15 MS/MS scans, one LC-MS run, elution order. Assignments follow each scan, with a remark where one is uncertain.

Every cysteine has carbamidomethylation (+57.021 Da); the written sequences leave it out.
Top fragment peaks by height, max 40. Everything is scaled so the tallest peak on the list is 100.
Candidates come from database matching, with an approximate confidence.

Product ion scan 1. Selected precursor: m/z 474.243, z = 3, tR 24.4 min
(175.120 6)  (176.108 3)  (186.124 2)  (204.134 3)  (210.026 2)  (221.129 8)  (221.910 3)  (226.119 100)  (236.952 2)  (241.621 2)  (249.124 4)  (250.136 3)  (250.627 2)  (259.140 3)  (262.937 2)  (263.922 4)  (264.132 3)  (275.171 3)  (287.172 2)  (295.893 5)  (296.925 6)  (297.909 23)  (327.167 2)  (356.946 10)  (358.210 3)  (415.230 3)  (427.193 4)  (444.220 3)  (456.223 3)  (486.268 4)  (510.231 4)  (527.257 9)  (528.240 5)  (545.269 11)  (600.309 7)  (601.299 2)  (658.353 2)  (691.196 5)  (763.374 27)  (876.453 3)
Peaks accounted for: y2 at 204.134; y3 at 275.171; y5 at 415.230; y6 at 486.268; y7 at 600.309; y8 at 763.374; y9 at 876.453; b4 at 444.220; b5 at 545.269; b6 at 658.353; y2-H2O at 186.124; b4-NH3 at 427.193; b5-H2O at 527.257; b5-NH3 at 528.240; b5-H2O^2+ at 264.132
Best candidate: KSNNTIYNAS[-18.0106]AAGK 85%

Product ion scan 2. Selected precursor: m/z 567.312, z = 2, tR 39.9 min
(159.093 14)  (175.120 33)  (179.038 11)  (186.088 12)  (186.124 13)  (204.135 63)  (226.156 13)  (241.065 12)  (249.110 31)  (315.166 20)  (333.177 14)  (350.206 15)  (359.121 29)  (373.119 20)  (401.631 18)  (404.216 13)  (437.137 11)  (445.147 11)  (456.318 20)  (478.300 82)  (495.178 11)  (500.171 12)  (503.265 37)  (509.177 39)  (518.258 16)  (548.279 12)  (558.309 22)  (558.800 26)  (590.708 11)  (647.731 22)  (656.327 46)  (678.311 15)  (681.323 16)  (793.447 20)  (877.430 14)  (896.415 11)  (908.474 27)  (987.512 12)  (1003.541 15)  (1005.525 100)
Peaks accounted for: y4 at 456.318; y7 at 793.447; y8 at 908.474; y9 at 1005.525; y9^2+ at 503.265; b2 at 226.156; b6 at 678.311; b9 at 987.512; precursor-H2O^2+ at 558.309; precursor-NH3^2+ at 558.800
Best candidate: KPDLSDPVLK plus a sodium ion in place of a proton (+21.982 Da), site not determined 90%

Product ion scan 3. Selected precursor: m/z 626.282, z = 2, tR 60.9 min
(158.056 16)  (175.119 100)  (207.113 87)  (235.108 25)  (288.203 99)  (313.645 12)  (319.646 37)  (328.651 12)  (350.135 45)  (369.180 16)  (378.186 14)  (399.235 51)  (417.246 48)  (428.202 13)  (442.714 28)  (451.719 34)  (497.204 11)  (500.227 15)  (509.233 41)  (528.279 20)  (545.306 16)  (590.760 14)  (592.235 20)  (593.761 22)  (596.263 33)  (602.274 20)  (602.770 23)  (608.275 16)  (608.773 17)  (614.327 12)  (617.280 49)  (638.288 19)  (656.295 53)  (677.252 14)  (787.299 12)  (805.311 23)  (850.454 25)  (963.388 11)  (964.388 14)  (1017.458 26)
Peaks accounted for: no assignments
Best candidate: unassigned

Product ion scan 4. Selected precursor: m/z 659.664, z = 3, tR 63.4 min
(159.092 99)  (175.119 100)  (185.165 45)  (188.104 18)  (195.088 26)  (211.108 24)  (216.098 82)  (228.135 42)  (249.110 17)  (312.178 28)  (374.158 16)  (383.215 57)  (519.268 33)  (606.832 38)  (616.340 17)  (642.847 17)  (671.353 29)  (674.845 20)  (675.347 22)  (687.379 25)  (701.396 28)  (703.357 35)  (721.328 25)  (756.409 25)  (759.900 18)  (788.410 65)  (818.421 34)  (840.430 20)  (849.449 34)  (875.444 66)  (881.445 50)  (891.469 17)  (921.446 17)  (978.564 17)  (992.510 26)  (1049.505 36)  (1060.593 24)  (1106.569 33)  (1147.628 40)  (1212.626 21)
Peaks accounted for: y1 at 175.119; y2 at 312.178; y3 at 383.215; y7 at 849.449; y11^2+ at 674.845; y12^2+ at 703.357; y13^2+ at 759.900; y14^2+ at 788.410; y15^2+ at 881.445; b2 at 216.098; y9-CH4SO at 1060.593; y9-H2O at 1106.569; y10-CH4SO at 1147.628; y11-CH4SO^2+ at 642.847; y12-CH4SO^2+ at 671.353; y14-CH4SO^2+ at 756.409; a2 at 188.104; int GH at 195.088; int GIG at 228.135; imm(W) at 159.092; y11^2+ M+1 at 675.347
Best candidate: TNWGIGHSM[+15.9949]KEILE[-18.0106]AHR 45%; alternatively TNWGIGHSM[+15.9949]KE[-18.0106]ILEAHR 40%
The site of the modification is ambiguous.

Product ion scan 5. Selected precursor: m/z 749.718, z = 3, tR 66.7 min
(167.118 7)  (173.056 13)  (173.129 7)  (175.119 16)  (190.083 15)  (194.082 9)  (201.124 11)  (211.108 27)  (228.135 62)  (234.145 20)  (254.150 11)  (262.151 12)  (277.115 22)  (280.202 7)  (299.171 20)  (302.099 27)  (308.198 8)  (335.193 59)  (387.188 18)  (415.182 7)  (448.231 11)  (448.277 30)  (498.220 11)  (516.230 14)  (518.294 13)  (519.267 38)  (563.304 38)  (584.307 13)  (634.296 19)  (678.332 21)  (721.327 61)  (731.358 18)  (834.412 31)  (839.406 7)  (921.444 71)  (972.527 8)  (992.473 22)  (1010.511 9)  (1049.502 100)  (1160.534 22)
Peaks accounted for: no assignments
Best candidate: unknown

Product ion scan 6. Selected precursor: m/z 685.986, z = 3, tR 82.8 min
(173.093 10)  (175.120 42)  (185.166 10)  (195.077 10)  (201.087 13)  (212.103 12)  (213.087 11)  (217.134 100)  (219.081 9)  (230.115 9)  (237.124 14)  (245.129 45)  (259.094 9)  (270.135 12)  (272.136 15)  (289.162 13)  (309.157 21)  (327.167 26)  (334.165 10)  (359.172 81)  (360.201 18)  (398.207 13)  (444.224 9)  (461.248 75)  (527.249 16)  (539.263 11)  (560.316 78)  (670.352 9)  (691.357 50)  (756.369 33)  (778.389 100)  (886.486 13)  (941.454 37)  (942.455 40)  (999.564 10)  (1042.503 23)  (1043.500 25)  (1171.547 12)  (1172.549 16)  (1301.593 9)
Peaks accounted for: y1 at 175.120; y2 at 289.162; y3 at 360.201; y4 at 461.248; y5 at 560.316; y6 at 691.357; y7 at 778.389; y8 at 941.454; y9 at 1042.503; y10 at 1171.547; b2 at 245.129; b3 at 359.172; b7 at 756.369; y2-NH3 at 272.136; y4-NH3 at 444.224; b5-H2O at 539.263; a2 at 217.134; int TA at 173.093; int AE at 201.087; int NP at 212.103; int SM at 219.081; int TQ at 230.115; int EE at 259.094; int PTQ-H2O at 309.157; int PTQ at 327.167; int PTQA at 398.207; int PTQAE at 527.249; y8 M+1 at 942.455; y9 M+1 at 1043.500; y10 M+1 at 1172.549
Best candidate: [+26.0157]-AFNPTQAEETYSMVTANR 85%

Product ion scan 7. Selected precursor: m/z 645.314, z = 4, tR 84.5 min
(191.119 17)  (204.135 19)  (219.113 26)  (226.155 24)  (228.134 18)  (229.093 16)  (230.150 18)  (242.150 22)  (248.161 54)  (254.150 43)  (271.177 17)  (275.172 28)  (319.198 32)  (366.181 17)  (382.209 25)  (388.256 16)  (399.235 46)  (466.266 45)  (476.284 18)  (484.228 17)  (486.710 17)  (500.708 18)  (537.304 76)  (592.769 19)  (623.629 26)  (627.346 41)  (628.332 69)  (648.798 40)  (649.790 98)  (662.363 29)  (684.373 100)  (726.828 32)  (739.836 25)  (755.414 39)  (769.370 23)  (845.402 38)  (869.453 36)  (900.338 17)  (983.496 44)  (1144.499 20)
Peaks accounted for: y2 at 248.161; y3 at 319.198; y4 at 466.266; y5 at 537.304; y6 at 684.373; y7 at 755.414; y8 at 869.453; y9 at 983.496; b3 at 254.150; b4 at 382.209; b9^2+ at 500.708; b11^2+ at 592.769; b12^2+ at 649.790; y2-H2O at 230.150; b14-H2O^2+ at 739.836; a3 at 226.155; int AF-CO at 191.119; int AF at 219.113; int VQ at 228.134; int NN at 229.093; int FAF at 366.181
Best candidate: GPVQNLDDHLANPTVNNAFAFATK plus an aluminium ion in place of three protons (+23.958 Da), site not determined 90%

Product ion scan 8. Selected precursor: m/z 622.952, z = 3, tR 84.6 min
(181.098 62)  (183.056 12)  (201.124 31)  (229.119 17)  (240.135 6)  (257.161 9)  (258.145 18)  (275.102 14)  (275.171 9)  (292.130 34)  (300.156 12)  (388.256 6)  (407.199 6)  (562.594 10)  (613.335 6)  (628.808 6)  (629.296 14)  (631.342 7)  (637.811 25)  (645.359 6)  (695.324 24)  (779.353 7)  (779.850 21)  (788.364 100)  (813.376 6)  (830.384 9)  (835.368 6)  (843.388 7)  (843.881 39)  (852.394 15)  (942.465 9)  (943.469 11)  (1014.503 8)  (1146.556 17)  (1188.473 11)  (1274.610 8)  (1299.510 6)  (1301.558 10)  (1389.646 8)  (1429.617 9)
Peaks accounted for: y2 at 275.171; y3 at 388.256; y7 at 942.465; y9 at 1146.556; y10 at 1274.610; y10^2+ at 637.811; y11 at 1389.646; y11^2+ at 695.324; y12^2+ at 788.364; y13^2+ at 852.394; b2 at 292.130; y2-H2O at 257.161; y2-NH3 at 258.145; y10-H2O^2+ at 628.808; y10-NH3^2+ at 629.296; y12-H2O^2+ at 779.353; y12-NH3^2+ at 779.850; y13-H2O^2+ at 843.388; y13-NH3^2+ at 843.881; b2-NH3 at 275.102; y7 M+1 at 943.469
Best candidate: YQWDQGFFQQEIQK, carrying a sodium ion in place of a proton (+21.982 Da) at an undetermined site 90%

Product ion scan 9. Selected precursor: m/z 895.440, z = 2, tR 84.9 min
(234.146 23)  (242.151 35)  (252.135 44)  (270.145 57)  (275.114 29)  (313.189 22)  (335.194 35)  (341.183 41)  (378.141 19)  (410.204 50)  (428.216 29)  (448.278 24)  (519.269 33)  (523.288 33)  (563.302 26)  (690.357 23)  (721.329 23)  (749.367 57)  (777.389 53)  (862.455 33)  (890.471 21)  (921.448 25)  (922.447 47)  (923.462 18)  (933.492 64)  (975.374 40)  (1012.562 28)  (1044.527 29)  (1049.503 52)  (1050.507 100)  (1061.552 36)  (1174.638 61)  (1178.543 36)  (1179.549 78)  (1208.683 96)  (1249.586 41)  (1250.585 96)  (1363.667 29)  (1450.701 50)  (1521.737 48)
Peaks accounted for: y4 at 519.269; y6 at 721.329; y8 at 921.448; y10 at 1049.503; y11 at 1178.543; y12 at 1249.586; b2 at 270.145; b3 at 341.183; b4 at 428.216; b2-H2O at 252.135; b4-H2O at 410.204; b5-H2O at 523.288; a2 at 242.151; a3 at 313.189
Best candidate: [+42.0106]-VQASLAEGASLSDAWSR 90%

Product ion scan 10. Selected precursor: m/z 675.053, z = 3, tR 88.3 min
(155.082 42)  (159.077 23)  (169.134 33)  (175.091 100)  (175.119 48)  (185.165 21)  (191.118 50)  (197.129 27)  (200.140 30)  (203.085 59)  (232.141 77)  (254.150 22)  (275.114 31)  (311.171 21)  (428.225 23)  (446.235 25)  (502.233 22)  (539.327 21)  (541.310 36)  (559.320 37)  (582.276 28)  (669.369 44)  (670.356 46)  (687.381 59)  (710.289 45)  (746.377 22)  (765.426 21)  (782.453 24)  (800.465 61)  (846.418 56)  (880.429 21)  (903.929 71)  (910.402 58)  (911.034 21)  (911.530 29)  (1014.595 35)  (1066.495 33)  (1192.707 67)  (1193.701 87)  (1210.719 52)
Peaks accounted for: y1 at 175.119; y2 at 232.141; y4 at 446.235; y5 at 559.320; y6 at 687.381; y7 at 800.465; y9 at 1014.595; y11 at 1210.719; y18^2+ at 911.034; b2 at 203.085; y4-H2O at 428.225; y5-H2O at 541.310; y6-NH3 at 670.356; y7-H2O at 782.453; y11-H2O at 1192.707; y11-NH3 at 1193.701; a2 at 175.091; precursor-NH3^3+ at 669.369; int T[-18.0106]A at 155.082; int TG at 159.077; int PV-CO at 169.134; int PV at 197.129; int AK at 200.140; int VT[-18.0106]A at 254.150; int GVT[-18.0106]A at 311.171; y18^2+ M+1 at 911.530
Best candidate: AMATGVT[-18.0106]AKPVTILQIVDGR 20%; alternatively AMAT[-18.0106]GVTAKPVTILQIVDGR 20%
The site of the modification is ambiguous.

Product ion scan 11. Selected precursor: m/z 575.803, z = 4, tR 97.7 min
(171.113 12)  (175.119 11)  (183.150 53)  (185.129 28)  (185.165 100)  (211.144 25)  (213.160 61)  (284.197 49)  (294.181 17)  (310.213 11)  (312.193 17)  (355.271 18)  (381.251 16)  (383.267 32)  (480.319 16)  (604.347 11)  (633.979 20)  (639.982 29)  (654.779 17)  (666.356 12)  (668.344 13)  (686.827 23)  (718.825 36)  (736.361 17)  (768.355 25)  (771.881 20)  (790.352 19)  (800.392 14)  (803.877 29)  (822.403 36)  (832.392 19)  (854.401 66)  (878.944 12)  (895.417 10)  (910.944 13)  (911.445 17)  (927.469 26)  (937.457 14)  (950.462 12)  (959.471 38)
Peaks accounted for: y5 at 668.344; y12^2+ at 718.825; y13^2+ at 768.355; y14^2+ at 803.877; y15^2+ at 854.401; y16^2+ at 910.944; y17^2+ at 959.471; b2 at 213.160; b3 at 284.197; b4 at 383.267; b5 at 480.319; y5-CH4SO at 604.347; y12-CH4SO^2+ at 686.827; y13-CH4SO^2+ at 736.361; y14-CH4SO^2+ at 771.881; y15-CH4SO^2+ at 822.403; y16-CH4SO^2+ at 878.944; y17-CH4SO^2+ at 927.469; y17-H2O^2+ at 950.462; a2 at 185.165; a4 at 355.271; int AV at 171.113; int PL-CO at 183.150; int LA at 185.129; int PL at 211.144; int PLT-H2O at 294.181; int VPL at 310.213; int PLT at 312.193; int LAVP at 381.251; y16^2+ M+1 at 911.445
Best candidate: VLAVPLTAVSVQDTTVLNFM[+15.9949]K with a calcium ion in place of two protons (+37.947 Da); the site is not settled 40%

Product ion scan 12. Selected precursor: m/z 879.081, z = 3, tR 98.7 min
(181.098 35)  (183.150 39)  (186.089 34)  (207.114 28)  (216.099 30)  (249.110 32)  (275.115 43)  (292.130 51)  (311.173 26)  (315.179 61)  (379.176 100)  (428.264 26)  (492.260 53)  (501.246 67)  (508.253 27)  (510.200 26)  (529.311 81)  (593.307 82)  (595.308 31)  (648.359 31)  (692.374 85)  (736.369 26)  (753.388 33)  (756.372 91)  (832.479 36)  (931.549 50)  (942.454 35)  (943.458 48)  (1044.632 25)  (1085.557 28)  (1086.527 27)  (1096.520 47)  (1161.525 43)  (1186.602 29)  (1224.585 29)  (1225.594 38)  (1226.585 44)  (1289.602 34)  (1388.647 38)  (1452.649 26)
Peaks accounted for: y3 at 379.176; y4 at 492.260; y5 at 593.307; y6 at 756.372; y7 at 942.454; y23^2+ at 1289.602; b3 at 186.089; b9 at 753.388; y3-CH4SO at 315.179; y4-CH4SO at 428.264; y5-CH4SO at 529.311; y6-CH4SO at 692.374; y9-CH4SO at 1224.585; y18-NH3^2+ at 1096.520; b7-H2O at 508.253; b9-NH3 at 736.369; int GAS at 216.099; int PVN at 311.173; int YQW[+31.9898] at 510.200; y9-CH4SO M+1 at 1225.594
Best candidate: GGASGPVNISTSGVYQW[+31.9898]WYTIGM[+15.9949]R 35%

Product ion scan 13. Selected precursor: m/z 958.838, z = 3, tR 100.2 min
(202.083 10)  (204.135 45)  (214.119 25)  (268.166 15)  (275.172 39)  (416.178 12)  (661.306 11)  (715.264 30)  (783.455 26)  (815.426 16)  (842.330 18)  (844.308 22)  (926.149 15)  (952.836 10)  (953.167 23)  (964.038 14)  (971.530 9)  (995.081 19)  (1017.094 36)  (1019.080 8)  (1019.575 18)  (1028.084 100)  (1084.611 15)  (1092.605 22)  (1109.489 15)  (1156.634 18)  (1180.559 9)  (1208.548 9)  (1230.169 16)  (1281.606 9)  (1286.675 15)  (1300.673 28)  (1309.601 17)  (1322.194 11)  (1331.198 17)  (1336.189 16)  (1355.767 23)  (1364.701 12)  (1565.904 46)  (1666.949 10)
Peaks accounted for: y2 at 204.135; y3 at 275.172; y8 at 815.426; y9 at 971.530; y10 at 1084.611; y13 at 1355.767; y15 at 1565.904; y15^2+ at 783.455; y16 at 1666.949; y20^2+ at 1017.094; y21^2+ at 1092.605; y22^2+ at 1156.634; y23^2+ at 1230.169; y25^2+ at 1331.198; b2 at 214.119; b4 at 416.178; b7 at 842.330; b10 at 1109.489; b11 at 1208.548; b12 at 1309.601; b24^2+ at 1300.673; b25^2+ at 1336.189; b26^2+ at 1364.701; y25-H2O^2+ at 1322.194; a11 at 1180.559; a12 at 1281.606; precursor-H2O^3+ at 952.836; precursor-NH3^3+ at 953.167; int NS at 202.083; int PGL at 268.166
Best candidate: VNSDFQEPGLVTPLGTLLRPLNSEAGK and a sodium ion in place of a proton (+21.982 Da), position not fixed by the fragments 90%

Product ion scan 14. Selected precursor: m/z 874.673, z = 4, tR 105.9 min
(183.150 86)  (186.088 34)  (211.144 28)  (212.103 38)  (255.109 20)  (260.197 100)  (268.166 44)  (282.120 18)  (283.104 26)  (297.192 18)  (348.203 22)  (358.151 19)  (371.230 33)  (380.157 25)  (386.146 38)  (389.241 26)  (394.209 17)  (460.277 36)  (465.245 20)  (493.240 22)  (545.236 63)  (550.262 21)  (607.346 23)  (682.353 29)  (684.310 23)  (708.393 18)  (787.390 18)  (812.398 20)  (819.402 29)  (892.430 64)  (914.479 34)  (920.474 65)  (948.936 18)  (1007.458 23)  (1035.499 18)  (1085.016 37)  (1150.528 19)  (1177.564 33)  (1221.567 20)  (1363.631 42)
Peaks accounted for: y2 at 260.197; y3 at 389.241; y4 at 460.277; y5 at 607.346; y6 at 708.393; y8 at 920.474; y9 at 1035.499; y10 at 1150.528; y11 at 1221.567; b2 at 186.088; y3-H2O at 371.230; b4-H2O at 282.120; b4-NH3 at 283.104; b5-NH3 at 380.157; b6-NH3 at 493.240; b7-NH3 at 550.262; int PL-CO at 183.150; int PL at 211.144; int GGP at 212.103; int GPL at 268.166; int PLH at 348.203
Best candidate: ANGGPLGEGLDPLHPGGAFDPLGLADDPDTFAELK + a sodium ion in place of a proton (+21.982 Da) (site open) 40%

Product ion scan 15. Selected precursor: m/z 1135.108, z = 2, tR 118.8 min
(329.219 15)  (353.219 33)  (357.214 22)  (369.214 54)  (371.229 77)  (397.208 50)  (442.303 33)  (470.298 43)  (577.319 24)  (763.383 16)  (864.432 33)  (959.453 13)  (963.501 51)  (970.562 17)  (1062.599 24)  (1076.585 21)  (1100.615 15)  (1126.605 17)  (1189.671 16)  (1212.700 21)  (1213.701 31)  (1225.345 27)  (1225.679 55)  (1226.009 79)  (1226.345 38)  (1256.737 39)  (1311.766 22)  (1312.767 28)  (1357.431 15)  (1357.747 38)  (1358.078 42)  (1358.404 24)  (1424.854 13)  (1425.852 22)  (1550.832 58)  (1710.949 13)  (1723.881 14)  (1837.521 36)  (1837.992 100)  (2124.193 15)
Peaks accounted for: y9 at 970.562; y11 at 1212.700; y12 at 1311.766; y13 at 1424.854; precursor-NH3^2+ at 1126.605; y11 M+1 at 1213.701; y12 M+1 at 1312.767; y13 M+1 at 1425.852
Best candidate: DNTGDVDKLVLEAE[-18.0106]TILKSAR 20%; alternatively DNTGDVDKLVLEAETILKS[-18.0106]AR 10%; alternatively DNTGDVDKLVLEAET[-18.0106]ILKSAR 5%
The site of the modification is ambiguous.

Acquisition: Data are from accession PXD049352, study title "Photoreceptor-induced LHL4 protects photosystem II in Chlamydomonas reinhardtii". Sample origin: Chlamydomonas reinhardtii. The protease used was trypsin. These spectra were measured on Orbitrap Exploris 480.